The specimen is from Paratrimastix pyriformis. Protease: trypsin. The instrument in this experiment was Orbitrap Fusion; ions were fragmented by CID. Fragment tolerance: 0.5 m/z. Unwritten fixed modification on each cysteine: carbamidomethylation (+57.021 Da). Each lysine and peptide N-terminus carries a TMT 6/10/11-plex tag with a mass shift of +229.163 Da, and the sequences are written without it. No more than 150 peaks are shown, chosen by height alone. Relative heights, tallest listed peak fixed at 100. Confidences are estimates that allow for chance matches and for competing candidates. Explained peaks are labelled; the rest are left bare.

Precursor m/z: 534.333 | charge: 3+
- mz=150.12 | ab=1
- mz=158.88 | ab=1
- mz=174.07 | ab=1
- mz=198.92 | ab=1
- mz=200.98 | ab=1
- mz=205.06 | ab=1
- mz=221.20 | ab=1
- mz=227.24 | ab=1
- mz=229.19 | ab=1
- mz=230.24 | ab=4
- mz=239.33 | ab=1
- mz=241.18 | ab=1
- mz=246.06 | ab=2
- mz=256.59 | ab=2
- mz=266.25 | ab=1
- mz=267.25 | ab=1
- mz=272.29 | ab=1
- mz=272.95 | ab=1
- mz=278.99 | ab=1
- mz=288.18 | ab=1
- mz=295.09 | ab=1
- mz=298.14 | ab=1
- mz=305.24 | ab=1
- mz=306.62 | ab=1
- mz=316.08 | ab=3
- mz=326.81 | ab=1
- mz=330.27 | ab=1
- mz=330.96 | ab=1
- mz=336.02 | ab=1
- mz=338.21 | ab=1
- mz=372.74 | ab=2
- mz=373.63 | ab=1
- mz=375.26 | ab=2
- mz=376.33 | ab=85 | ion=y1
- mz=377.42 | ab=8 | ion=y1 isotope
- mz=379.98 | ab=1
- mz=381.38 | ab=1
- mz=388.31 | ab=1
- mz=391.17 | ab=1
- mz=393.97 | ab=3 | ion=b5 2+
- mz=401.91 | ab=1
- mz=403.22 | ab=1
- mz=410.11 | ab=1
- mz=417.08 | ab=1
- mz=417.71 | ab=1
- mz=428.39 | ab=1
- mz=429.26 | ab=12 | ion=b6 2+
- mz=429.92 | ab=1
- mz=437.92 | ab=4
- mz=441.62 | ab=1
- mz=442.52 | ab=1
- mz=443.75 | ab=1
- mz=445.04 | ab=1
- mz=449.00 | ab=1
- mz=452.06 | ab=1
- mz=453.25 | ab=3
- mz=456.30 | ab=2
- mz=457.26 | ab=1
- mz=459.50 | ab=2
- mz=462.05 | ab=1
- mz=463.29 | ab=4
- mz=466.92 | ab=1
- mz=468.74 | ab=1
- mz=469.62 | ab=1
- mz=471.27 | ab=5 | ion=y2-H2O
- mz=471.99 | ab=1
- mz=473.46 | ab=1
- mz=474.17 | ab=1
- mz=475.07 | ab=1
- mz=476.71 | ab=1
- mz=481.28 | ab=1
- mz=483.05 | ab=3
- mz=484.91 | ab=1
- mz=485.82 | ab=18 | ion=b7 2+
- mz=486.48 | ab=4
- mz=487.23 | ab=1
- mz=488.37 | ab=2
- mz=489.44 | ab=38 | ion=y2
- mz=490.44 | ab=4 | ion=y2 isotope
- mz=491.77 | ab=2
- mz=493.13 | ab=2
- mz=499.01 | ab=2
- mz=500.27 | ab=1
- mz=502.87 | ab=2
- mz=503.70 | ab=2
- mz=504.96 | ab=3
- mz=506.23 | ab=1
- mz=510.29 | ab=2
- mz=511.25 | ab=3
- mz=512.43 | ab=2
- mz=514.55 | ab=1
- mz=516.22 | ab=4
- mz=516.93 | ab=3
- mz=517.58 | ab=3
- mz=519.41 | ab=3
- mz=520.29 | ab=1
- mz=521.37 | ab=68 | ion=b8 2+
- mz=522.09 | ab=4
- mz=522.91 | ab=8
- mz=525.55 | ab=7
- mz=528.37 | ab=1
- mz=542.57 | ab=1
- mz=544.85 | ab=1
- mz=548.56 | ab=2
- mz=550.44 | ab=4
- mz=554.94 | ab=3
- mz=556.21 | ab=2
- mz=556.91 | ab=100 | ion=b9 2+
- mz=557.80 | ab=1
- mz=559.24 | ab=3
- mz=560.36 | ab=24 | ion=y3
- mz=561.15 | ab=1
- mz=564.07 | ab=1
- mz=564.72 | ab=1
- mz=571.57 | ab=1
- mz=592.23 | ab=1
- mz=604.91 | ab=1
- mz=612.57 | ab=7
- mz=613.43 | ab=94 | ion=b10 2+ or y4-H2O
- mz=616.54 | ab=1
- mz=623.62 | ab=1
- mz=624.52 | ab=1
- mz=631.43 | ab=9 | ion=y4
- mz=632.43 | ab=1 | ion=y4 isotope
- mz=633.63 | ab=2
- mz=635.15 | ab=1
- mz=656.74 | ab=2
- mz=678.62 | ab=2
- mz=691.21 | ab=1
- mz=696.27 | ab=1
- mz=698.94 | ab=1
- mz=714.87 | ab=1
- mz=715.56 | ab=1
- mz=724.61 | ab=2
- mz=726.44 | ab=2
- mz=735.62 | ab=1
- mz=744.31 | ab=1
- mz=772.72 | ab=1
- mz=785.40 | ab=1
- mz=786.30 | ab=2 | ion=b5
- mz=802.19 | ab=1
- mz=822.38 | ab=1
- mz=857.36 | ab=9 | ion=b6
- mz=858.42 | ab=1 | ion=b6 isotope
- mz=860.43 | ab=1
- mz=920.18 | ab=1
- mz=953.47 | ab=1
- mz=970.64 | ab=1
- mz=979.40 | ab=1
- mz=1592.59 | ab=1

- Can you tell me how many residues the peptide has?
  Peptide length = 11 residues.

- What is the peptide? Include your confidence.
  1. AEWVAAIAALK (prob. 99%)

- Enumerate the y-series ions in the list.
  y1, y2, y3 and y4.